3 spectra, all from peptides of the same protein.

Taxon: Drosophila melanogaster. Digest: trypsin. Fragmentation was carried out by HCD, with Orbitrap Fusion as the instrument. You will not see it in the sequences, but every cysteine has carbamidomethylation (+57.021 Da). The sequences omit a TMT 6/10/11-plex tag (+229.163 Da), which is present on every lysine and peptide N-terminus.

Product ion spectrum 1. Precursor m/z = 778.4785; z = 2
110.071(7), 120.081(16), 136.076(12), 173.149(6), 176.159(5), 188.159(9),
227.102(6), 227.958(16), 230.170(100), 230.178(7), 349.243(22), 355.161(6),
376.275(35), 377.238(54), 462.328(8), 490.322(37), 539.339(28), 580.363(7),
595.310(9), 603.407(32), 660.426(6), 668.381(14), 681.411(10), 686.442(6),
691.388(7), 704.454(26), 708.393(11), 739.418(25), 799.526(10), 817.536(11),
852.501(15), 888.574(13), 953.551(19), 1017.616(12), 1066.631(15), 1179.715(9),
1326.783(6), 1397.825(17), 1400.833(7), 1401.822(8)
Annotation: y_1 at 376.275 | y_2 at 539.339 | y_3 at 668.381 | y_4 at 739.418 | y_5 at 852.501 | y_6 at 953.551 | y_7 at 1066.631 | y_8 at 1179.715 | b_1 at 377.238 | b_2 at 490.322 | b_3 at 603.407 | b_4 at 704.454 | b_5 at 817.536 | b_6 at 888.574 | b_7 at 1017.616 | b_4-H2O at 686.442 | b_5-H2O at 799.526 | a_1 at 349.243 | a_2 at 462.328 | imm. F at 120.081 | imm. Y at 136.076 | cleaved tag at 230.170
Best candidate: FLLTLAEYK
How sure: confident, 99%
Next best: none close

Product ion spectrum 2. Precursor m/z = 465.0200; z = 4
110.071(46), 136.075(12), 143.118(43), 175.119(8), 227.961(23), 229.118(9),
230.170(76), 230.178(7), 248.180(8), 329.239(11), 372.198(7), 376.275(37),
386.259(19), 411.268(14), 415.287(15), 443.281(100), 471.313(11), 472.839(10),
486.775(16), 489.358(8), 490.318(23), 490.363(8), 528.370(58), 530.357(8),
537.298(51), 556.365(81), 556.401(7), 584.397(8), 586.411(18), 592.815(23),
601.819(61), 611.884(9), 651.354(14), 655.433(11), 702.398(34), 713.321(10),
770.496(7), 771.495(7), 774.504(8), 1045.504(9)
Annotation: y_1 at 376.275 | y_2 at 490.318 | y_4 at 702.398 | y_6++ at 486.775 | y_7++ at 537.298 | y_8++ at 601.819 | y_9++ at 651.354 | b_1 at 329.239 | b_2 at 386.259 | b_3 at 443.281 | b_4 at 556.365 | b_5 at 655.433 | y_8-H2O++ at 592.815 | a_3 at 415.287 | a_4 at 528.370 | int VE at 229.118 | int TNR at 372.198 | cleaved tag at 230.170
Best candidate: VGGIVETNRPDNK
How sure: confident, 99%
Next best: none close

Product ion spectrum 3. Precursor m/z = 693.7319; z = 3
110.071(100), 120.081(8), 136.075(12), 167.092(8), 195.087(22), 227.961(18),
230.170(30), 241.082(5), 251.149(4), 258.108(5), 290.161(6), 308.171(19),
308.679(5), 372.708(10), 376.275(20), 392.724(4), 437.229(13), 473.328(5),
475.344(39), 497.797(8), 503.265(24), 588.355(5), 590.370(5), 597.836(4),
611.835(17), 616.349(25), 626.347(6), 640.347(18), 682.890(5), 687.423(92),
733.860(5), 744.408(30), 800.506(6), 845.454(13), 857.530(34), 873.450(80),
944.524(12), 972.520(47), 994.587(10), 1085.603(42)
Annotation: y_1 at 376.275 | y_2 at 475.344 | y_3 at 590.370 | y_4 at 687.423 | y_5 at 800.506 | y_6 at 857.530 | y_7 at 994.587 | y_7++ at 497.797 | b_3 at 503.265 | b_4 at 616.349 | b_5 at 744.408 | b_6 at 873.450 | b_7 at 972.520 | b_8 at 1085.603 | b_9++ at 611.835 | b_10++ at 640.347 | a_4 at 588.355 | a_6 at 845.454 | a_7 at 944.524 | int HG-CO at 167.092 | int HG at 195.087 | int LH at 251.149 | int QE at 258.108 | int LHG at 308.171 | imm. H at 110.071 | cleaved tag at 230.170
Best candidate: GSEIQEVLHGLPDVK
How sure: confident, 99%
Next best: none close

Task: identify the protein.
26S proteasome non-ATPase regulatory subunit 6 (Rpn7, Q9V3G7).

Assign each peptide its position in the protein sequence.
FLLTLAEYK (24-32), GSEIQEVLHGLPDVK (243-257), VGGIVETNRPDNK (350-362).

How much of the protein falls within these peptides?
The protein has 389 residues and they cover 37 of them (10%).